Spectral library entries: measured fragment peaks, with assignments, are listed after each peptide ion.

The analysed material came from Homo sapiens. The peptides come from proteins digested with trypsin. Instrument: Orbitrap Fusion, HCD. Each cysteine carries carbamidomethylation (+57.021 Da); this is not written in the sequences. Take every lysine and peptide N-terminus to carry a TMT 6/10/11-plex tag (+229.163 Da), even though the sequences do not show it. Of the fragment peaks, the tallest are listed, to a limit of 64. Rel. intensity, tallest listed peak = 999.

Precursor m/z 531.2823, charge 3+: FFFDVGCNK
102.055 21
120.081 129 [immonium F]
133.043 86 [immonium C(cam)]
136.076 49
173.461 40
175.119 18
190.065 20 [internal-GC-CO]
201.033 26
218.059 49 [internal-GC]
230.170 201 [intact tag]
263.102 36 [internal-FD]
272.124 23 [internal-DVG]
317.165 26 [y(3)-NH3++]
325.678 45 [y(3)++]
330.270 22
343.254 51
349.243 19 [a(1)]
376.275 255 [y(1)]
377.238 73 [b(1)]
456.338 88
463.308 52
473.292 70 [y(2)-NH3]
473.769 26
489.316 18
489.360 37
490.319 405 [y(2)]
501.286 23
524.307 191 [b(2)]
534.345 83
553.802 55
554.052 35
569.423 48
582.073 65
582.322 34
600.357 34
615.404 29
619.367 20
622.839 84
623.089 86
633.323 22 [y(3)-NH3]
633.414 33
643.384 19 [a(3)]
650.350 152 [y(3)]
650.598 39
655.100 40
655.351 42
671.376 115 [b(3)]
675.425 21
676.428 22
690.343 33 [y(4)-NH3]
698.466 41
707.371 287 [y(4)]
714.418 22
747.353 18
747.425 59
769.500 19
777.740 18
785.402 43
786.403 999 [b(4)]
846.493 73
857.472 24 [a(5)]
885.472 92 [b(5)]
942.493 129 [b(6)]
959.581 34
Posterior probability: 0.99

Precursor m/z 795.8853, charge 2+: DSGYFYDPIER
110.071 13
119.719 21
119.830 12
120.081 21 [immonium F]
136.076 24 [immonium Y]
158.092 13 [y(1)-NH3]
173.459 79
175.119 167 [y(1)]
183.149 31 [internal-PI-CO]
211.144 25 [internal-PI]
226.118 12
230.170 100 [intact tag]
248.181 56
269.124 25
273.213 19
279.097 12 [internal-YD]
287.135 35 [y(2)-NH3]
304.161 13 [y(2)]
340.185 19 [internal-PIE]
345.197 88 [b(1)]
376.276 52
404.235 19 [a(2)]
432.229 38 [b(2)]
489.251 39 [b(3)]
497.271 65 [y(4)-NH3]
505.318 24
514.298 999 [y(4)]
541.306 18
541.639 16
541.976 11
576.355 41
624.319 50 [a(4)]
647.393 42
652.314 115 [b(4)]
746.458 12
771.389 37 [a(5)]
773.441 26
786.882 13 [p-H2O++]
799.382 115 [b(5)]
811.457 49
811.959 63
860.992 31
861.492 57
910.526 24
911.028 30
934.451 16 [a(6)]
939.466 16
946.551 15
962.446 59 [b(6)]
979.468 12
1005.486 27
1011.566 11
1059.464 21 [b(7)-H2O]
1077.472 739 [b(7)]
1159.537 16 [y(9)]
1246.573 55 [y(10)]
1288.614 14
1361.597 17
1416.650 17 [b(10)]
1417.647 25 [b(10) isotope]
1432.634 26
1433.633 61
1434.642 71
1436.644 75
Posterior probability: 0.99

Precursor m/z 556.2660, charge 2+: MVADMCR
104.053 54 [immonium M]
110.071 62
133.043 101 [immonium C(cam)]
158.092 79 [y(1)-NH3]
173.452 46
173.462 129
175.119 241 [y(1)]
230.170 640 [intact tag]
248.181 817
287.192 47
318.123 161 [y(2)-NH3]
331.216 57
333.216 85 [a(1)]
361.211 211 [b(1)]
372.280 52
376.275 135
395.780 49
400.275 112
444.301 54
449.162 76 [y(3)-NH3]
452.287 93
460.279 121 [b(2)]
463.308 199
466.190 724 [y(3)]
466.284 71
474.789 80
475.290 550
510.764 84
531.318 109 [b(3)]
534.310 51
544.331 51
547.337 54
601.843 194
619.398 89
646.343 999 [b(4)]
651.377 52
652.254 96 [y(5)]
668.383 83
713.367 73
715.408 55
715.910 80
723.918 50
724.425 54
751.323 213 [y(6)]
754.433 87
754.932 130
755.435 134
777.385 285 [b(5)]
781.468 50
835.452 46
847.453 284
865.464 319
882.369 122
882.519 48
883.474 160
909.420 67 [a(6)]
937.414 80 [b(6)]
953.403 176
953.554 149
954.400 400
954.522 430
956.409 325
957.409 473
957.523 413
Posterior probability: 0.99

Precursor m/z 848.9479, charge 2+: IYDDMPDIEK
110.071 86
136.076 46 [immonium Y]
155.126 28
173.149 70
173.457 391
175.119 48
175.157 33
176.160 63
188.160 28
213.088 28 [internal-PD]
229.167 30
230.170 915 [intact tag]
248.180 136
313.244 32
315.259 272 [a(1)]
330.270 33
343.254 413 [b(1)]
376.276 470 [y(1)]
394.123 36 [internal-YDD]
505.318 235 [y(2)]
618.403 438 [y(3)]
620.803 47
621.345 396 [b(3)]
664.389 40
689.340 61
733.427 87 [y(4)]
735.372 31
736.372 999 [b(4)]
736.909 39
737.056 54
817.489 80
829.478 37
830.482 587 [y(5)]
837.434 52
839.425 62
839.942 155 [p-H2O++]
843.131 61
843.461 62
866.408 32
867.412 394 [b(5)]
933.414 29
961.523 525 [y(6)]
1002.523 35
1059.538 29
1076.550 323 [y(7)]
1078.513 28
1079.491 441 [b(7)]
1094.569 28
1143.544 49
1191.574 159 [y(8)]
1192.577 201 [b(8)]
1195.134 39
1240.593 130
1307.612 72
1321.617 175 [b(9)]
1339.630 70
1354.639 346 [y(9)]
1467.719 95
1521.742 42
1522.744 58
1524.753 62
1538.753 164
1539.759 384
1542.768 399
Posterior probability: 0.99

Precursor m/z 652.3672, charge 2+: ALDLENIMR
110.071 185
120.081 114
159.091 80
173.460 482
175.119 523 [y(1)]
200.139 63
201.123 70
228.134 108
229.118 89
230.170 628 [intact tag]
248.180 96
273.212 97 [a(1)]
289.133 154 [y(2)-NH3]
301.207 238 [b(1)]
343.254 99
376.275 869
414.291 104 [b(2)]
463.308 96
489.276 141
489.360 335
508.297 90
529.318 610 [b(3)]
533.286 242 [y(4)]
545.819 180
547.340 165
563.303 157
563.641 151
597.352 131
603.334 621
603.402 235
642.403 203 [b(4)]
667.855 683
673.408 116
690.435 439
701.401 65
710.402 87
724.398 338
743.450 72 [a(5)]
767.421 112
771.446 352 [b(5)]
775.414 595 [y(6)]
781.419 975
803.520 79
837.961 83
844.457 72
857.495 62 [a(6)]
871.509 78
885.489 545 [b(6)]
886.960 143
887.477 121
890.438 171 [y(7)]
894.971 71
895.474 999
918.547 78
998.572 251 [b(7)]
1003.524 188 [y(8)]
1074.555 145
1129.591 123
1145.584 182
1146.586 361
1146.699 74
1147.593 513
1148.599 567
1149.601 576
Posterior probability: 0.99

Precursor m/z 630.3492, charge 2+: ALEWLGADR
104.053 151
110.071 252
120.081 162
136.076 215
159.092 92 [immonium W]
173.452 153
173.462 412
175.119 829 [y(1)]
230.065 110
230.170 619 [intact tag]
248.180 194
273.120 135 [y(2)-NH3]
273.212 111 [a(1)]
301.207 264 [b(1)]
376.275 432
401.913 111
414.291 155 [b(2)]
433.296 126
434.260 97
463.308 170
463.622 152
475.344 281
486.966 135
487.302 138
536.306 133
543.334 451 [b(3)]
562.318 652
574.412 98
576.392 162
602.368 100
621.348 104 [p-H2O++]
621.849 110 [p-H2O++ isotope]
628.330 198
653.352 94
662.372 153
665.368 145
693.359 546
694.928 96
704.449 91
717.367 275 [y(6)]
717.892 411
729.414 406 [b(4)]
741.471 93
743.410 112
774.430 98
787.442 98
787.782 179
788.117 254
788.455 184
791.411 173
791.483 294
806.450 95
842.497 281 [b(5)]
846.410 160 [y(7)]
899.519 186 [b(6)]
928.547 130
959.495 259 [y(8)]
970.555 109 [b(7)]
1030.530 188
1084.545 107
1085.582 438 [b(8)]
1101.569 443
1102.570 999
1105.579 424
Posterior probability: 0.99